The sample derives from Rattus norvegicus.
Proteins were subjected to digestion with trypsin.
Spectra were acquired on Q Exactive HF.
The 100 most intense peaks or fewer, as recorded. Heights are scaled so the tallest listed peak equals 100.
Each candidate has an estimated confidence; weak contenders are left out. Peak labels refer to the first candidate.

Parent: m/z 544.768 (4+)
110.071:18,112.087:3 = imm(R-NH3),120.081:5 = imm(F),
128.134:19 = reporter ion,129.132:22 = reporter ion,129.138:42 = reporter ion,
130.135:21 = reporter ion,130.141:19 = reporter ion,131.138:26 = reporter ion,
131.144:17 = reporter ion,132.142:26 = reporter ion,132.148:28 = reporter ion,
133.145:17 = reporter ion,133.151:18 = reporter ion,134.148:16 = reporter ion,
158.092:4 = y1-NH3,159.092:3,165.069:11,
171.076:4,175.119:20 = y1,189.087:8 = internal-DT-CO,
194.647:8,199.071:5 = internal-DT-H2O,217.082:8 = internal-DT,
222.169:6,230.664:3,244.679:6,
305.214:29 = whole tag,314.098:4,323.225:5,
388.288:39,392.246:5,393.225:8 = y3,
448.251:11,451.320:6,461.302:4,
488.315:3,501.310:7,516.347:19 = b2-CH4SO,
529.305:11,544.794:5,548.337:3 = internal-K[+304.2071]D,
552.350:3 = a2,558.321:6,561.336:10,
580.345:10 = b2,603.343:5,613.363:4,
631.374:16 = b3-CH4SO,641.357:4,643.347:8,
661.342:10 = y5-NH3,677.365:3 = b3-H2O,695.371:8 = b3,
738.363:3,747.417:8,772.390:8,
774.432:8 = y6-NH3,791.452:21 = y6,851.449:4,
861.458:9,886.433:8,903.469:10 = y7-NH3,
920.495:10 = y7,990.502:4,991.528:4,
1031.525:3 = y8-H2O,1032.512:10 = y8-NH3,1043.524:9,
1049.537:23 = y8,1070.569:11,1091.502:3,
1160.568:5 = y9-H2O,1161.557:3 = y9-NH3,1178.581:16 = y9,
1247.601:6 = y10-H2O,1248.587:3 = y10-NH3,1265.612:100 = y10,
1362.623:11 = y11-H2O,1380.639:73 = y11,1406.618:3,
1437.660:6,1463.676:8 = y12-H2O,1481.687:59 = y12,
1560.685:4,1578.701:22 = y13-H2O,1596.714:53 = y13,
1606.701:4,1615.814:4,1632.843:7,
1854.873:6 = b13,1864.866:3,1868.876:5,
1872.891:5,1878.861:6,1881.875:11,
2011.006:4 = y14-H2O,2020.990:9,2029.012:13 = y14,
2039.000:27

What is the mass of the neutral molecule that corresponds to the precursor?
The m/z less the proton mass (1.00728), all multiplied by 4, is 2175.043 Da.

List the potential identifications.
M[+15.9949]K[+304.2071]DTDSEEEIREAFR
Estimated confidence: 0.99

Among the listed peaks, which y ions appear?
y1, y3, y6, y7, y8, y9, y10, y11, y12, y13 and y14.

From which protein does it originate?
Calmodulin-1 (Calm1, P0DP29), residues 77 to 91 (not unique: other genes encoding it, 4).

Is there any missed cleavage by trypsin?
Missed cleavages: 2; C-terminal to K2 and R11.

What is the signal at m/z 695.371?
At m/z 695.371: b3, corresponding to the first 3 residues (MKD), charge 1+.